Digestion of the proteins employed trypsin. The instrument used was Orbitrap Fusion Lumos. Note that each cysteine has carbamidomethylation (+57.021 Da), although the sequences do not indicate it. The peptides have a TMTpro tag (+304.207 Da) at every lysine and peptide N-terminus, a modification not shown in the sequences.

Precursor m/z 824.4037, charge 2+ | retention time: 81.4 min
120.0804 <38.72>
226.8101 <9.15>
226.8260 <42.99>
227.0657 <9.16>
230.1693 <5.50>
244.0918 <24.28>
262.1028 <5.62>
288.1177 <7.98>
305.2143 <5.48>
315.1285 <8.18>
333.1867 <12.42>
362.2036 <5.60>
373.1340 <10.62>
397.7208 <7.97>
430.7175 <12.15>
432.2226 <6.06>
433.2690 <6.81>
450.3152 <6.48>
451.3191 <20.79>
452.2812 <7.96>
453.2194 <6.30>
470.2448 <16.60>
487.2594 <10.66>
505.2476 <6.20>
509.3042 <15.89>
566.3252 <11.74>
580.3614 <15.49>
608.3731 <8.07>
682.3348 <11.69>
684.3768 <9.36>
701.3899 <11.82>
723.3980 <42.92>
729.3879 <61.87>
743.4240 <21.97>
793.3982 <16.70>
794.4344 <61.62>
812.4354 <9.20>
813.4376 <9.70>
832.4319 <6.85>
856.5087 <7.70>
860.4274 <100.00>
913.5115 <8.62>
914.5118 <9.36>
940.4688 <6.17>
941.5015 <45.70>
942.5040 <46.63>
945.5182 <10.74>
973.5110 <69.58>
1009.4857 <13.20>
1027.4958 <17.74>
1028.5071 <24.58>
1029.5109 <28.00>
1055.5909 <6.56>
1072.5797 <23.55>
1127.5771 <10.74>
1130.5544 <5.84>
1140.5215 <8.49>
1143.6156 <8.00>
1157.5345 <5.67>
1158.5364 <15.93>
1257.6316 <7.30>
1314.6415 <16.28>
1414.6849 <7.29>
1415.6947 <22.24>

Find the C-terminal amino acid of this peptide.
Asparagine (N)

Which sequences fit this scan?
GFGYMLVANEEN
Posterior probability: 98%

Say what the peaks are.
{"860.4274": "b5", "973.5110": "b6", "729.3879": "b4", "120.0804": "imm. F", "244.0918": "y2-H2O", "1072.5797": "b7", "509.3042": "b2", "701.3899": "a4", "566.3252": "b3", "945.5182": "a6", "373.1340": "y3-H2O", "315.1285": "internal ANE", "1143.6156": "b8", "832.4319": "a5", "262.1028": "y2", "305.2143": "tag ion"}
Another precursor seems to contribute: FGVDAFITGEVSEQTIHSAR, charge 3, m/z 823.43; its peaks: y3 333.1867, y4 470.2448, b3 608.3731, y6 684.3768, b4 723.3980, b5 794.4344, y7 812.4354, b6 941.5015, y9 1028.5071, y10 1127.5771, y13 1414.6849